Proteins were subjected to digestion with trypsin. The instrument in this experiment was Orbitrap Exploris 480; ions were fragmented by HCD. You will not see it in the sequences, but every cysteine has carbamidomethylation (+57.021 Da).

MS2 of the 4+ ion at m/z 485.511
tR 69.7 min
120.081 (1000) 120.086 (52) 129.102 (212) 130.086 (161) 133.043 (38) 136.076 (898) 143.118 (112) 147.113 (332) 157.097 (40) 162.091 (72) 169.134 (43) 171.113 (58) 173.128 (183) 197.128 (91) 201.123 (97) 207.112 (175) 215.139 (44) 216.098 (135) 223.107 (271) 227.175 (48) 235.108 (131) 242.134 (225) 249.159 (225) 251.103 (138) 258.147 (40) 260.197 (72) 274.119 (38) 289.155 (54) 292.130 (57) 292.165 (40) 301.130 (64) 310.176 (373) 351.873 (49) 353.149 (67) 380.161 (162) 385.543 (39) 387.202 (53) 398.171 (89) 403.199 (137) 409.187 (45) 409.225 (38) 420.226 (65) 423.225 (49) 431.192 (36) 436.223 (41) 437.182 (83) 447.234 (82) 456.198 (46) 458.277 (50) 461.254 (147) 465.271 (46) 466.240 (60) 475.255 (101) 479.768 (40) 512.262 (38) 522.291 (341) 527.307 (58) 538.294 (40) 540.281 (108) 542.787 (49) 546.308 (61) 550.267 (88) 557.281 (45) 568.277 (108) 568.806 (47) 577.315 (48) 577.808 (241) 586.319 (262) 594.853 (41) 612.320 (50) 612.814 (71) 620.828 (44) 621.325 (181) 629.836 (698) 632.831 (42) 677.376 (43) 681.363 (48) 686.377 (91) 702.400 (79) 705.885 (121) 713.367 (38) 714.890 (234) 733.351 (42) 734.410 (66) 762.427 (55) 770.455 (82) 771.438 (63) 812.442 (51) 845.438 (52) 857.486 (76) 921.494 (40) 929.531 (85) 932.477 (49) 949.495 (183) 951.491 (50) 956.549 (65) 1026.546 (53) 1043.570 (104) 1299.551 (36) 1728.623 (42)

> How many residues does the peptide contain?
16 amino acid residues.

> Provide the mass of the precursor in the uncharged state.
A neutral mass of 1938.015 Da follows from (m/z − 1.00728) × 4.

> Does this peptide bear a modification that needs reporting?
The answer is no.

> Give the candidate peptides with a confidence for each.
FSYIGLSQNNLRVHYK - very high, 99%

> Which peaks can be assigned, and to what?
120.081 = immonium F | 129.102 = y1-H2O | 130.086 = y1-NH3 | 136.076 = immonium Y | 143.118 = int. IG-CO | 147.113 = y1 | 171.113 = int. IG | 173.128 = int. LS-CO | 201.123 = int. LS | 207.112 = a2 | 216.098 = int. SQ | 223.107 = int. SY-CO | 235.108 = b2 | 251.103 = int. SY | 258.147 = int. GLS | 292.165 = y2-H2O | 301.130 = int. HY | 310.176 = y2 | 380.161 = b3-H2O | 398.171 = b3 | 420.226 = y10(3+) | 447.234 = y3 | 465.271 = y7(2+) | 522.291 = y8(2+) | 540.281 = a5 | 546.308 = y4 | 550.267 = b5-H2O | 568.277 = b5 | 577.808 = y9-NH3(2+) | 586.319 = y9(2+) | 620.828 = y10-H2O(2+) | 621.325 = y10-NH3(2+) | 629.836 = y10(2+) | 677.376 = y11-H2O(2+) | 681.363 = b6 | 686.377 = y11(2+) | 702.400 = y5 | 705.885 = y12-H2O(2+) | 714.890 = y12(2+) | 762.427 = y13-H2O(2+) | 771.438 = y13(2+) | 929.531 = y7 | 1026.546 = y8-NH3 | 1043.570 = y8

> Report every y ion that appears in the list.
y1, y2, y3, y4, y5, y7, y8, y9, y10, y11, y12 and y13.

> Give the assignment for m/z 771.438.
The signal at m/z 771.438 corresponds to y13(2+), namely the last 13 residues (IGLSQNNLRVHYK), charge 2+.